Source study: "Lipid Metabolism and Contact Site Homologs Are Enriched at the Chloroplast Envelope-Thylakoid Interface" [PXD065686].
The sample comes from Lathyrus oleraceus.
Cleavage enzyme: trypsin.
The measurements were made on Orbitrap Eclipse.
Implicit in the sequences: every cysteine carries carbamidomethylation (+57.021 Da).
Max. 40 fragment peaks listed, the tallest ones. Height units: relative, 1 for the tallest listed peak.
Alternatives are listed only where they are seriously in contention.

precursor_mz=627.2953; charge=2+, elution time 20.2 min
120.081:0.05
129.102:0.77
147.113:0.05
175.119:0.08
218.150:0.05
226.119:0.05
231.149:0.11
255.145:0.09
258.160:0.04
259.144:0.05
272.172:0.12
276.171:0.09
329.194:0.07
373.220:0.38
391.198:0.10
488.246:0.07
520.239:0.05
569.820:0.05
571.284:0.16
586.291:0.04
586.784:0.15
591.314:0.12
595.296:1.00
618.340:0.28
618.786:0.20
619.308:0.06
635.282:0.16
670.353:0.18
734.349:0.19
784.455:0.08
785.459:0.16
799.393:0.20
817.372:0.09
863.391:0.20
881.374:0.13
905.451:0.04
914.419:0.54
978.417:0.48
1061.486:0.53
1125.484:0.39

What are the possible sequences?
KFDEVM[Oxidation]DTPR (confidence 0.99)

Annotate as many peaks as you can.
F immonium 120.081, y1 175.119, y2-NH3 255.145, b2-H2O 258.160, b2-NH3 259.144, y2 272.172, b2 276.171, y3 373.220, b3 391.198, y4 488.246, b4 520.239, y5-CH4SO 571.284, a5 591.314, precursor-CH4SO^2+ 595.296, precursor-NH3^2+ 618.786, b5 619.308, y5 635.282, y6-CH4SO 670.353, y6 734.349, y7-CH4SO 799.393, b7-CH4SO 817.372, y7 863.391, b7 881.374, y8-CH4SO 914.419, y8 978.417, y9-CH4SO 1061.486, y9 1125.484

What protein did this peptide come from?
Acetyl-coenzyme A carboxylase carboxyl transferase subunit alpha, chloroplastic (ACCA, Q41008, Pisum sativum), residues 698 to 707; the same sequence is also encoded elsewhere (other genes: 1).

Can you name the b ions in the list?
b2, b3, b4, b5 and b7.

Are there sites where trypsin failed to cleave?
The sequence shows 1: after K1.